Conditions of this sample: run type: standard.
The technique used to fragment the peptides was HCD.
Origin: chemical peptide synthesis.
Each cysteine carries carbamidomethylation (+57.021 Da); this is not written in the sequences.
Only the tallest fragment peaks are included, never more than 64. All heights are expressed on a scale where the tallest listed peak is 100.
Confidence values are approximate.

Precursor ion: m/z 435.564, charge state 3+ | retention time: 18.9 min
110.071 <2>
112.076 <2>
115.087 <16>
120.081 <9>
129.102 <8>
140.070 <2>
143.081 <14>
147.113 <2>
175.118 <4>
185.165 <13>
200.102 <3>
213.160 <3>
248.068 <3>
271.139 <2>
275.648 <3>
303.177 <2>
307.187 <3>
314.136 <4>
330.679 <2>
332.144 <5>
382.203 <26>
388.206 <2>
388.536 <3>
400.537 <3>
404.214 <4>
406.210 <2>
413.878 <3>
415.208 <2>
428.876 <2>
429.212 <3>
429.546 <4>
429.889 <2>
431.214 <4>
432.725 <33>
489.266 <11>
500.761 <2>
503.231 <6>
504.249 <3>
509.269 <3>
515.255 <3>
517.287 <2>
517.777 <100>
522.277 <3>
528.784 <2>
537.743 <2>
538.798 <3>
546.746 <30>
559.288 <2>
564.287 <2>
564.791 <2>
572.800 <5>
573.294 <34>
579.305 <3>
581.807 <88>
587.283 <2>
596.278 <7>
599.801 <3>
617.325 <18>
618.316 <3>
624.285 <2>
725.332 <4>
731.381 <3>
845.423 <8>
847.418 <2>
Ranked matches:
* AAQGLGFRGSGQR (confidence 99%)
Modified residues: none; Monoisotopic mass: 1303.6745 Da; Explained intensity: 65%; Bond coverage: 10 of 12; Precursor neutral mass: 1303.670 Da
Peaks accounted for: 115.087 a2, 120.081 Imm-F, 143.081 b2, 175.118 y1, 200.102 int(AQ), 271.139 b3, 303.177 y2, 330.679 y6^2+, 388.206 y11^3+, 404.214 y7^2+, 429.889 prec-17^3+, 432.725 y8^2+, 489.266 y9^2+, 504.249 y5, 509.269 y10-17^2+, 517.777 y10^2+, 572.800 y11-18^2+, 573.294 y11-17^2+, 581.807 y11^2+, 617.325 y12^2+, 847.418 y8-17